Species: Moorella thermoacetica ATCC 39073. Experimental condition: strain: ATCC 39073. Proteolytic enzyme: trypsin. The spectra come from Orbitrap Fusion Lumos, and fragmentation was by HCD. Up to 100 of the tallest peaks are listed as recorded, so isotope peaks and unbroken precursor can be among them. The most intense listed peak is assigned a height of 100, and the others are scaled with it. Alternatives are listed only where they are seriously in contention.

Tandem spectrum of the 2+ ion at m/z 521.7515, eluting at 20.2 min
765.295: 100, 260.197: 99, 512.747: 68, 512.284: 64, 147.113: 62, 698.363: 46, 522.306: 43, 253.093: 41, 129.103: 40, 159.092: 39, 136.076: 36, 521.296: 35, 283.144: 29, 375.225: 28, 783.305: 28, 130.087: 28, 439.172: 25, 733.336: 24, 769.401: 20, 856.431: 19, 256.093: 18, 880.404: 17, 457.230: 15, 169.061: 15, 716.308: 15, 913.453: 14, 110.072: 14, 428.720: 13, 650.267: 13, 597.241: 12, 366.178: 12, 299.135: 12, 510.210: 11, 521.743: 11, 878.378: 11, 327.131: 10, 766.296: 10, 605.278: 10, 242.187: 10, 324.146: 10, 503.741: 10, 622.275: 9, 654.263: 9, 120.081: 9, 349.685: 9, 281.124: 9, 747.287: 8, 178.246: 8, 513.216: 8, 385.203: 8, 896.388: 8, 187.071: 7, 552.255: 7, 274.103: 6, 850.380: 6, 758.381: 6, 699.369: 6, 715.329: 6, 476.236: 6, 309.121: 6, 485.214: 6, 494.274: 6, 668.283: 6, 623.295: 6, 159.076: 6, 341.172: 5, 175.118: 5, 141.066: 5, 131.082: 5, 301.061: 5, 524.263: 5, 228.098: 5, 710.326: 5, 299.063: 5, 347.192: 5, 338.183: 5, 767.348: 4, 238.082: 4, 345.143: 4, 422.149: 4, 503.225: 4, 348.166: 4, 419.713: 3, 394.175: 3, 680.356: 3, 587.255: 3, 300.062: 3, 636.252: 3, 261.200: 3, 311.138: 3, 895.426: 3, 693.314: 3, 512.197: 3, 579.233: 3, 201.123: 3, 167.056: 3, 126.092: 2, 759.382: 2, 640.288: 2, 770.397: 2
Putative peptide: EGSAWHDIK, 99%
Molecular formula: C46H67N13O15 | Precursor mass error: +0.5 ppm | Intensity explained: 68% | Cleavages seen: 8 of 8 | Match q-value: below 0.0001 | Order not fixed by the main ion series: none
Annotated peaks: 110.072 -> immonium H; 129.103 -> y1-H2O; 130.087 -> y1-NH3; 147.113 -> y1; 159.076 -> a2; 159.092 -> immonium W; 169.061 -> b2-H2O; 187.071 -> b2; 242.187 -> y2-H2O; 253.093 -> int HD; 256.093 -> b3-H2O; 260.197 -> y2; 261.200 -> y2 13C; 274.103 -> b3; 324.146 -> int WH; 327.131 -> b4-H2O; 341.172 -> y5-NH3^2; 345.143 -> b4; 349.685 -> y5^2; 366.178 -> int HDI; 375.225 -> y3; 385.203 -> y6^2; 419.713 -> y7-H2O^2; 428.720 -> y7^2; 439.172 -> int WHD; 457.230 -> y8^2; 494.274 -> y4-H2O; 510.210 -> int AWHD; 512.284 -> y4; 512.747 -> precursor-H2O^2; 552.255 -> int WHDI; 640.288 -> a6; 650.267 -> b6-H2O; 668.283 -> b6; 680.356 -> y5-H2O; 698.363 -> y5; 699.369 -> y5 13C; 765.295 -> b7-H2O; 766.296 -> b7-H2O 13C; 769.401 -> y6; 783.305 -> b7; 856.431 -> y7; 878.378 -> b8-H2O; 896.388 -> b8; 913.453 -> y8
Another precursor seems to contribute: YFQEEAEK/2 at m/z 522.24, with 311.138 -> b2; 347.192 -> y3; 476.236 -> y4; 605.278 -> y5; 733.336 -> y6; 880.404 -> y7